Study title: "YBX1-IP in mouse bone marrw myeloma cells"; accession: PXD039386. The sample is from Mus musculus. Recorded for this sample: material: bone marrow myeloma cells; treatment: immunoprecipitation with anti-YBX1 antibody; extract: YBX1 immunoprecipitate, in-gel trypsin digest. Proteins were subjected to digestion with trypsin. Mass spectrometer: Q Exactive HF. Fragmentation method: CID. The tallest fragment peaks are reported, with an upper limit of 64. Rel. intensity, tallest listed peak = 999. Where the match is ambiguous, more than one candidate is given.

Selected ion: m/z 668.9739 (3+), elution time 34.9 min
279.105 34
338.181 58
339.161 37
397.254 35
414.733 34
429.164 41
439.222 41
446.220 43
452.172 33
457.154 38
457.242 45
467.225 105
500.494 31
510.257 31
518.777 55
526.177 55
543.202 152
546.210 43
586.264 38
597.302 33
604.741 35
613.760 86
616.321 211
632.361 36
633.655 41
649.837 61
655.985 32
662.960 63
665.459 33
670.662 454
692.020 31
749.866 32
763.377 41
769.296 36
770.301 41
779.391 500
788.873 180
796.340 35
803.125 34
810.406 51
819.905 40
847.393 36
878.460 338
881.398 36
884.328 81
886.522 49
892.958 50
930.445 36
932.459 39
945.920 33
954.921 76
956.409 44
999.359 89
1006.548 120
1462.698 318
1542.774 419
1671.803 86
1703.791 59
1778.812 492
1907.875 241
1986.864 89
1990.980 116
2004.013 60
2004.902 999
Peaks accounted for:
429.164 → b4
457.154 → int. PEDD
526.177 → b5-NH3
543.202 → b5
613.760 → b11++
616.321 → y4
662.960 → parent-H2O+++
769.296 → b7
779.391 → y5
788.873 → y12++
878.460 → y6
881.398 → y14-NH3++
884.328 → b8
945.920 → y15-NH3++
999.359 → b9
1006.548 → y7
1462.698 → y11
1778.812 → y14
1907.875 → y15
2004.902 → parent
Match: PESDNPEDDKVYFFFR, 0.99
Modifications: none; Chemical formula: C92H125N21O30; Bond coverage: 10 of 15; Precursor neutral mass: 2003.900 Da; Residues the ladder does not order: S3-D4, P6-E7, F13-R16